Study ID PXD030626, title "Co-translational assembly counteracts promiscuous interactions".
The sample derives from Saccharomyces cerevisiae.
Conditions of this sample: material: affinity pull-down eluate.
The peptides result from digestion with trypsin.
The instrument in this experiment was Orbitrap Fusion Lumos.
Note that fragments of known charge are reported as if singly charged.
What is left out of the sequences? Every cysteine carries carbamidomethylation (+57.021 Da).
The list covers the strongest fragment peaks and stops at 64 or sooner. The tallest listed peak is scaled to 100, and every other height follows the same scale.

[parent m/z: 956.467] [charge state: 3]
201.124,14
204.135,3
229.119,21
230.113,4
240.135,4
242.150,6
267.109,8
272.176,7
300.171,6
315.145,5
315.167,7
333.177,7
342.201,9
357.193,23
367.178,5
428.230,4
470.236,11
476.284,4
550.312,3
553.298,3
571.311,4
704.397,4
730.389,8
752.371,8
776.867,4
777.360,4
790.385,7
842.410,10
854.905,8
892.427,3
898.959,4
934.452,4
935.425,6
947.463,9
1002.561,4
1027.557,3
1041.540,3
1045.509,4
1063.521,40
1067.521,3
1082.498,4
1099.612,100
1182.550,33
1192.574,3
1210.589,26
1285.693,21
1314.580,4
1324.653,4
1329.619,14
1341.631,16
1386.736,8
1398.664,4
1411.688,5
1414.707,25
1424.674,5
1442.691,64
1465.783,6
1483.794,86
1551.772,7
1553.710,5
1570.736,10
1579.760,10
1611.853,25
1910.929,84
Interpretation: VDLEQEFALGGRCLAFHGPLM[Oxidation]YEAK
Assignment confidence: 0.60
Not ruled out: n/a
Peak annotations: [(201.124, "y2-NH3"), (854.905, "y14++"), (752.371, "y6-H2O"), (1045.509, "b9"), (776.867, "y13++")]